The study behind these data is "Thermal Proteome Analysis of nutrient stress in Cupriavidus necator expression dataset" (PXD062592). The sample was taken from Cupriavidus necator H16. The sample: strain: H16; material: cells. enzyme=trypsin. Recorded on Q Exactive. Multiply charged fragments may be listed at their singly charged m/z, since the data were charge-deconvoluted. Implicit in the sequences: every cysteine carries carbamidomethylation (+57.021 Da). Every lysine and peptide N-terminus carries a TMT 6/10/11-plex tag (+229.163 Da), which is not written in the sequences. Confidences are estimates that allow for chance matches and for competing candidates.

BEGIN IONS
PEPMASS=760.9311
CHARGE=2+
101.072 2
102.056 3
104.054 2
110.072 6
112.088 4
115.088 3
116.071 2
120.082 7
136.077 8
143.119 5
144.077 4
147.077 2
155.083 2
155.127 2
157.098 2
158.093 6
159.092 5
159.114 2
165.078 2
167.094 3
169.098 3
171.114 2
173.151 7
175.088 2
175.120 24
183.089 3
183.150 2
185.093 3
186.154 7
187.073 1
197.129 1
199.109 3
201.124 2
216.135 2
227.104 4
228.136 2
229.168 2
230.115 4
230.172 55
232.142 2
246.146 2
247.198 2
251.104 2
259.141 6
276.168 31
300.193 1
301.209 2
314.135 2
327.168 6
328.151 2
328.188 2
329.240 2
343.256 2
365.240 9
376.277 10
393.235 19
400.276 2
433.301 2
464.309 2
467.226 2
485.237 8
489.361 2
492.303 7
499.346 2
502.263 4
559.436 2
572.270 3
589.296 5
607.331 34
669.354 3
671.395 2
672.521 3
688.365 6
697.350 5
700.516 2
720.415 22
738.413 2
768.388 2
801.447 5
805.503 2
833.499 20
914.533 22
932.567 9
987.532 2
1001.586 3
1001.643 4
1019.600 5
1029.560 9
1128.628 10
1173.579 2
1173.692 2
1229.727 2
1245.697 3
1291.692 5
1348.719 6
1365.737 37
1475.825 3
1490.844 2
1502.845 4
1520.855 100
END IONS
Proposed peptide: YVDLIVSPETR
Estimated confidence: 99%
Mods: only the fixed ones
Chemical formula: C66[13C]4H114N15[15N]O21
Calculated mass: 1519.8449 Da
Precursor mass error: +1.8 ppm
Share of listed intensity explained: 68%
Bonds covered: 9 of 10
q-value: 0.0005
Protein: Lysine--tRNA ligase (lysS, Q0KCG3)
Observed mass: 1519.848 Da
Residues the ladder does not order: P8-E9
Annotation:
175.120,y1
276.168,y2
502.263,y4
589.296,y5
688.365,y6
801.447,y7
914.533,y8
1029.560,y9
1128.628,y10
393.235,b1
492.303,b2
607.331,b3
720.415,b4
833.499,b5
932.567,b6
1019.600,b7
1245.697,b9
158.093,y1-NH3
259.141,y2-NH3
485.237,y4-NH3
572.270,y5-NH3
1001.586,b7-H2O
365.240,a1
464.309,a2
805.503,a5
1520.855,precursor
157.098,internal-SP-CO
185.093,internal-SP
199.109,internal-PE-CO
227.104,internal-PE
300.193,internal-IVS
314.135,internal-SPE
328.151,internal-PET
328.188,internal-VDL
102.056,imm. E
112.088,imm. R-NH3
136.077,imm. Y
230.172,intact tag